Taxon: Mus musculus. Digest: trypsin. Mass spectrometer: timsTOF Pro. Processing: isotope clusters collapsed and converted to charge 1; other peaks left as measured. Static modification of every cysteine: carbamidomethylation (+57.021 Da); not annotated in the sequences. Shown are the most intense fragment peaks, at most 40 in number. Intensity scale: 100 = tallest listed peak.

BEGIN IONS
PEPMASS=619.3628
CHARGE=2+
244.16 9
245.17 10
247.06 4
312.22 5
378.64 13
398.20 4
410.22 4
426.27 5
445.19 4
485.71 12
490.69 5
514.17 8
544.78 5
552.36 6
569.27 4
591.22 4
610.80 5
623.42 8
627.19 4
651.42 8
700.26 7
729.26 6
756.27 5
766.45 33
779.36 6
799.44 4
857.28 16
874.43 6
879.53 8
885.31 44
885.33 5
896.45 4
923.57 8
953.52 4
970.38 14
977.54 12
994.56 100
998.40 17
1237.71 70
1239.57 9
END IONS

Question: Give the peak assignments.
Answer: 953.52 = y9, 552.36 = b5, 651.42 = b6 +V, 766.45 = b7 +D, 879.53 = b8 +L, 994.56 = b9 +D, 977.54 = b9-NH3, 1237.71 = precursor

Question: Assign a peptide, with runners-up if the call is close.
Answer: RKPVAVDLDPK (0.99)

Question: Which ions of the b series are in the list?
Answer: b5, b6, b7, b8 and b9.